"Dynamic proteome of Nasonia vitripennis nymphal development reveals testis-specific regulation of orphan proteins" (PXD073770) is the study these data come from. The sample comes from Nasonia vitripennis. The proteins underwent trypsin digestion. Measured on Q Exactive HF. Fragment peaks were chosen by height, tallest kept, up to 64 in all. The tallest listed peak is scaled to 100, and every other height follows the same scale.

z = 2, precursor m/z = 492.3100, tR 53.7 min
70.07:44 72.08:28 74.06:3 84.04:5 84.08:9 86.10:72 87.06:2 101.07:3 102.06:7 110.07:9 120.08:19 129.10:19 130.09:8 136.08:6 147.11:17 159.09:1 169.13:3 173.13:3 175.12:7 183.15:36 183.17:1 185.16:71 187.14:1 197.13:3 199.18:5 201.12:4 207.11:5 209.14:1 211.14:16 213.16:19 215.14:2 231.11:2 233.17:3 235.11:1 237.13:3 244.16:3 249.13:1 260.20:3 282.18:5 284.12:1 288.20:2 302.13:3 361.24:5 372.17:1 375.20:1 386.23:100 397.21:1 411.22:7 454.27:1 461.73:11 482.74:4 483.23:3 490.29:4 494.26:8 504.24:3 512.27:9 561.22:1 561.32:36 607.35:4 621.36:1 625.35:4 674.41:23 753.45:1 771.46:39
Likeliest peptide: LVPLAETIK
Match probability: 0.99
Mods: none | Elemental formula: C46H82N10O13 | Monoisotopic mass: 982.6063 Da | Precursor error: -0.8 ppm | Share of listed intensity explained: 83% | Backbone bonds with an ion: 7 of 8 | Taxon: Nasonia vitripennis | Residues the ladder does not order: L1-V2
Explained peaks: y7(2+) = 386.23 | Imm-L/I = 86.10 | a2 = 185.16 | Imm-P = 70.07 | y7 = 771.46 | y5 = 561.32 | int. PL-CO = 183.15 | Imm-V = 72.08 | y6 = 674.41 | b2 = 213.16 | y1-H2O = 129.10 | y1 = 147.11 | int. PL = 211.14 | int. PLAET = 512.27 | Imm-K-NH3 = 84.08 | y1-NH3 = 130.09 | Imm-E = 102.06 | int. PLAE = 411.22 | Imm-E-H2O = 84.04 | y3 = 361.24 | int. PLA = 282.18 | int. PLAETI = 625.35 | y4 = 490.29 | int. AET = 302.13 | y2 = 260.20 | Imm-T = 74.06 | int. VP-CO = 169.13 | int. VP = 197.13 | y4-NH3(2+) = 237.13 | int. TI = 215.14 | y7-H2O = 753.45 | int. AET-H2O = 284.12 | int. TI-CO = 187.14